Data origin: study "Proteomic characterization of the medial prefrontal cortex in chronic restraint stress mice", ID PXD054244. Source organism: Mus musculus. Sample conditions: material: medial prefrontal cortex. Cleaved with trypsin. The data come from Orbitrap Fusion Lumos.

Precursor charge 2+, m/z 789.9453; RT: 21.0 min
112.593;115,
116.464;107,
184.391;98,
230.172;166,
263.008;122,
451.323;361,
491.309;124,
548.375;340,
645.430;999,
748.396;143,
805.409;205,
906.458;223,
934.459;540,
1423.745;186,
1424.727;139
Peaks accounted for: 451.323 is y1 +K(tmtpro); 548.375 is y2 +P; 645.430 is y3 +P; 748.396 is b7; 805.409 is b8 +G; 934.459 is b9 +E
Peptide call: (tmtpro)-GGGGSGAGEPPK(tmtpro)
Probability: 0.90
Close rivals: none in contention
Chemical formula: C55[13C]14H113N15[15N]4O22
Explained intensity: 67%
Bond coverage: 5 of 11
Protein: Leucine-rich repeat and fibronectin type-III domain-containing protein 2 (Lrfn2, Q80TG9)
Position in protein: 408-419
Stretches of unproven order: G1-A7